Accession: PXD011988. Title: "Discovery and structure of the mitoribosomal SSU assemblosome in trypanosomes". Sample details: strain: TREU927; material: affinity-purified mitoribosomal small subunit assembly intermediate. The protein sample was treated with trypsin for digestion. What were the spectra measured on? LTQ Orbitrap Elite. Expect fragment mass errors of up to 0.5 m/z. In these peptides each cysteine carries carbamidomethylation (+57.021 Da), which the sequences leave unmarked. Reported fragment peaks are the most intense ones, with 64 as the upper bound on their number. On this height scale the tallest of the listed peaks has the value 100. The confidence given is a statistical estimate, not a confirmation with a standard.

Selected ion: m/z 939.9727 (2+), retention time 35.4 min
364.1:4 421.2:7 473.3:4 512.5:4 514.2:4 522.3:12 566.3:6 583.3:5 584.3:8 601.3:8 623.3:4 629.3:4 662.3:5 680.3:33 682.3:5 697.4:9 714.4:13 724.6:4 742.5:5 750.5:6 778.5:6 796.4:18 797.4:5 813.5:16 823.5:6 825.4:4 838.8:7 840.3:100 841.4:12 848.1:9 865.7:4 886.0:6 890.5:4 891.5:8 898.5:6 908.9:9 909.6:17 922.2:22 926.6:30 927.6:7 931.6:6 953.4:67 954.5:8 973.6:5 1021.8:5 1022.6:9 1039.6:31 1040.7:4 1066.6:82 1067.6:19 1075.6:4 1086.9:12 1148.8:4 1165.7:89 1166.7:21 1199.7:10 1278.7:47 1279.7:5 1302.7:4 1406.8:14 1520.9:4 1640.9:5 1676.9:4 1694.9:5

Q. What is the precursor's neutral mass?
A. 1877.931 Da. Working: subtract the proton mass 1.00728 from the m/z, then multiply by 2.

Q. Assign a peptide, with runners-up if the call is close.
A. AISSNQIVIICGTTGCGK
Reliability: very high, 99%
Runners-up: none found

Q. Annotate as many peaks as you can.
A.
ion	m/z
y8	840.3
y11	1165.7
y10	1066.6
y9	953.4
y12	1278.7
y7	680.3
b10	1039.6
b9	926.6
y11 M+1	1166.7
y10 M+1	1067.6
b8-NH3	796.4
b9-NH3	909.6
b8	813.5
y13	1406.8
b7	714.4
y5	522.3
y8 M+1	841.4
b11	1199.7
b10-NH3	1022.6
b7-NH3	697.4
y16++	848.1
y9 M+1	954.5
b6-NH3	584.3
b6	601.3
b9 M+1	927.6
y4	421.2
y8-NH3	823.5
a9	898.5
y7-H2O	662.3
b10-H2O	1021.8
b8-NH3 M+1	797.4
y16	1694.9
y12 M+1	1279.7
b5	473.3
b10 M+1	1040.7
y16-H2O	1676.9
y6	623.3
y14	1520.9
y3	364.1